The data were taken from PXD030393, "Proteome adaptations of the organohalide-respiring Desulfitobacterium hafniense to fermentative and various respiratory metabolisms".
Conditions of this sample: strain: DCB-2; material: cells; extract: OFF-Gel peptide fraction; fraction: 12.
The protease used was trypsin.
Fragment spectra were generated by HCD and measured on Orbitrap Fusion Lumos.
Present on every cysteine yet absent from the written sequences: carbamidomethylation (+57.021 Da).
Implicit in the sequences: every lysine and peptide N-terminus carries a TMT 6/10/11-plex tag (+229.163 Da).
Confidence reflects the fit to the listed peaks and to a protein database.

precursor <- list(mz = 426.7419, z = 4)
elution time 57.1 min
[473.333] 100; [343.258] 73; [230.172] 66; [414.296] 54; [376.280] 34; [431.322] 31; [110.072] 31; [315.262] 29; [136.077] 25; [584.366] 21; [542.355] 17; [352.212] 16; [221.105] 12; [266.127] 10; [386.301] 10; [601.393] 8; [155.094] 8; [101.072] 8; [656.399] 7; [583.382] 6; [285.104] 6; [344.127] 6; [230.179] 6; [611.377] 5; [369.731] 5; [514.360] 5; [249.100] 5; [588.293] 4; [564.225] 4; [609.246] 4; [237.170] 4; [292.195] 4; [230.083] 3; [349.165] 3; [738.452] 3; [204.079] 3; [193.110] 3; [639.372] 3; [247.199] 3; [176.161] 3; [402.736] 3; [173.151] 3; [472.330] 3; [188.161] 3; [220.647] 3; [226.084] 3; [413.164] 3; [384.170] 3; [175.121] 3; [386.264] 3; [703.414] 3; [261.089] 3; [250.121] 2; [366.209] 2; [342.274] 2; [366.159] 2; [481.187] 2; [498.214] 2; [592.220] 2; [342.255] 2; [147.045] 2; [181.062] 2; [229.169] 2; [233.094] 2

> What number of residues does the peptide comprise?
10 amino acid residues.

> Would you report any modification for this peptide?
Modified: yes (oxidation on M6).

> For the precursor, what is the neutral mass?
1702.938 Da, where the mass equals 4 times (m/z − 1.00728).

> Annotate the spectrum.
376.280,y1
473.333,y2
237.170,y2++
601.393,y3
738.452,y4
369.731,y4++
343.258,b1
414.296,b2
542.355,b3
656.399,b4
583.382,y3-H2O
584.366,y3-NH3
639.372,b4-NH3
315.262,a1
386.301,a2
514.360,a3
266.127,internal HQ
285.104,internal M[Oxidation]H
413.164,internal M[Oxidation]HQ
101.072,imm. Q
110.072,imm. H
136.077,imm. Y
230.172,intact tag

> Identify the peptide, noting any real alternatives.
LAQNYM[Oxidation]HQPK
Confidence in the match: 0.99

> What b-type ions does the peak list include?
b1, b2, b3 and b4.

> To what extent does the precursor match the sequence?
From the calculated m/z, 426.7380, an error of +9.0 ppm follows.

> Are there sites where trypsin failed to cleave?
No missed sites.

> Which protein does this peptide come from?
ATP-dependent RNA helicase CshA (Dhaf_3118, B8G080), residues 198 to 207.